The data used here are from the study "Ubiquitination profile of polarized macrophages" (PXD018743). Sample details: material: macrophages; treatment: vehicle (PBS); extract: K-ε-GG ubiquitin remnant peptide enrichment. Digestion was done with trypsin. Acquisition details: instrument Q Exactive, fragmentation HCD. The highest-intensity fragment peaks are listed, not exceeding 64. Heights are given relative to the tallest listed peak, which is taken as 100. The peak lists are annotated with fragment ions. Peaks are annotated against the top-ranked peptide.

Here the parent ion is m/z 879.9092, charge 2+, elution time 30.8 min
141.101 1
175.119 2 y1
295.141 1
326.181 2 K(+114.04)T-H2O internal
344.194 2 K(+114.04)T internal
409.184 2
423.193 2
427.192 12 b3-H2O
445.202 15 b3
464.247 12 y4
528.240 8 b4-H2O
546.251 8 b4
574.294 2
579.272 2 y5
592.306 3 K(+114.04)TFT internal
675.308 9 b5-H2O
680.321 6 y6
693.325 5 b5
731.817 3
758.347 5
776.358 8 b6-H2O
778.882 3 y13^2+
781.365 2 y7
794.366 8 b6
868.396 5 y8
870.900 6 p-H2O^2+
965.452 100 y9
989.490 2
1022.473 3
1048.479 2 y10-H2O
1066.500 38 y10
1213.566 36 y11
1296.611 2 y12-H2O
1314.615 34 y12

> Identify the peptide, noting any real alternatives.
DSK(+114.04)TFTPSTTDTSTR
Confidence: 99%

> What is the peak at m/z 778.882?
At m/z 778.882 the ion is y13^2+, which denotes the last 13 residues (KTFTPSTTDTSTR), charge 2+.

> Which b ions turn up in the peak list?
b3, b4, b5 and b6.

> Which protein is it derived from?
C5a anaphylatoxin chemotactic receptor 1 (C5ar1, P30993), residues 332 to 346.

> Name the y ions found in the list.
y1, y4, y5, y6, y7, y8, y9, y10, y11, y12 and y13.